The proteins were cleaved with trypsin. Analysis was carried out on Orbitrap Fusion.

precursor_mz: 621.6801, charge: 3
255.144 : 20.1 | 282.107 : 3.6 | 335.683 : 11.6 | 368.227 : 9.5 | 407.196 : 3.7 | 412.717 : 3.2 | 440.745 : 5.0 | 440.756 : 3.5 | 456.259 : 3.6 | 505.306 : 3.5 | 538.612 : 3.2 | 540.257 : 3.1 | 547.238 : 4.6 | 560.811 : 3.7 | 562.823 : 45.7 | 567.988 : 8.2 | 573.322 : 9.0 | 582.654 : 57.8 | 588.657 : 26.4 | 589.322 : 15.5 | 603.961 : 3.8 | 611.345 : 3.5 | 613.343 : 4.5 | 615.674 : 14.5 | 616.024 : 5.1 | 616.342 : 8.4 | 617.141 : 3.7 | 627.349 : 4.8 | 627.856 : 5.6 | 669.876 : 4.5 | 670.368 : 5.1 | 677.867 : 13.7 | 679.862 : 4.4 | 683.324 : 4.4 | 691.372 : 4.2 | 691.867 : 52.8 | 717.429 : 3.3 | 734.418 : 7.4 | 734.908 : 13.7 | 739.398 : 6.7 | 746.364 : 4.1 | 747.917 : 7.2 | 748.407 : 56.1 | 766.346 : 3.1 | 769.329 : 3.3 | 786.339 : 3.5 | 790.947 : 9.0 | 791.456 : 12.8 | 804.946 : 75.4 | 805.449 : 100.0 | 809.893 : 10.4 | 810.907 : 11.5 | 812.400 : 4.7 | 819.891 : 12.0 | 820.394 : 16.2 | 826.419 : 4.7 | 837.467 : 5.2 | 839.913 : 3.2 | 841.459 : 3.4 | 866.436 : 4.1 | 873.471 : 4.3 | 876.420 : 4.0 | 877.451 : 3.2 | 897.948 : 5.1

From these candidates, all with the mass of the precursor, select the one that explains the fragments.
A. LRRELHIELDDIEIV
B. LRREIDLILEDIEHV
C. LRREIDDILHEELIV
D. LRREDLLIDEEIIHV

D
Matching b and y ions: 1 for A, 4 for B, 3 for C and 12 for D.

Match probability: 99%
Ions assigned: b13++ iso1 at 805.449, b13++ at 804.946, b12++ at 748.407, b11++ at 691.867, b9++ at 562.823, y2 at 255.144, parent-H2O+++ at 615.674, b5++ at 335.683, y3 at 368.227, y6 at 739.398, b10++ iso1 at 627.856, b5 at 670.368, b10++ at 627.349, b14++ at 873.471, b8++ at 505.306